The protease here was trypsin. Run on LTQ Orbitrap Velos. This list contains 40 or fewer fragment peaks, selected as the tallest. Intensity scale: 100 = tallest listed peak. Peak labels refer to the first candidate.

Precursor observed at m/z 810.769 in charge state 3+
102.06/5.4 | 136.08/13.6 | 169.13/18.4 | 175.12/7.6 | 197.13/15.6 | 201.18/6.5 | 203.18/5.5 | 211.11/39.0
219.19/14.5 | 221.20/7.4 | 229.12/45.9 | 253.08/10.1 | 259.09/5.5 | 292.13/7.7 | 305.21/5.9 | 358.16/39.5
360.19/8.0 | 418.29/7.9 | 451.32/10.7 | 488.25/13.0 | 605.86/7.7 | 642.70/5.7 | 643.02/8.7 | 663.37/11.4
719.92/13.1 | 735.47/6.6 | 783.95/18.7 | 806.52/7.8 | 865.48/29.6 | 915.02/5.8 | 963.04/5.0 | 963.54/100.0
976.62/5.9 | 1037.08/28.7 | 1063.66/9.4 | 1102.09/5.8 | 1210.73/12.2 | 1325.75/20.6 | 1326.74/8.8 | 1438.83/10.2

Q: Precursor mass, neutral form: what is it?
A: 2429.285 Da [(m/z − 1.00728) × 3].

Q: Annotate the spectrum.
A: 175.12 = y1 +R | 735.47 = y4 +AGK(itraq8) | 806.52 = y5 +A | 976.62 = y7 +AV | 1063.66 = y8 +S | 1210.73 = y9 +F | 605.86 = y9 2+ | 1325.75 = y10 +D | 663.37 = y10 2+ | 1438.83 = y11 +I | 719.92 = y11 2+ | 783.95 = y12 2+ +Q | 865.48 = y13 2+ +Y | 915.02 = y14 2+ +V | 963.54 = y15 2+ +P | 1037.08 = y16 2+ +F | 229.12 = b2 +(ac)-SV | 358.16 = b3 +E | 211.11 = b2-H2O | 102.06 = a1 | 169.13 = internal PV-CO | 197.13 = internal PV | 292.13 = internal YQ | 360.19 = internal PVY | 488.25 = internal PVYQ | 136.08 = Imm-Y

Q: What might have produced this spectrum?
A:
- (ac)-SVEFPVYQIDFSAVAAGK(itraq8)R: 0.99

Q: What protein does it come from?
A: Uncharacterized protein (PTTT1_LOCUS40353, A0A8J9SFC1), residues 2 to 20.

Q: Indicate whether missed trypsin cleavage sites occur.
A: The missed-cleavage count is 1, with no cut after K18.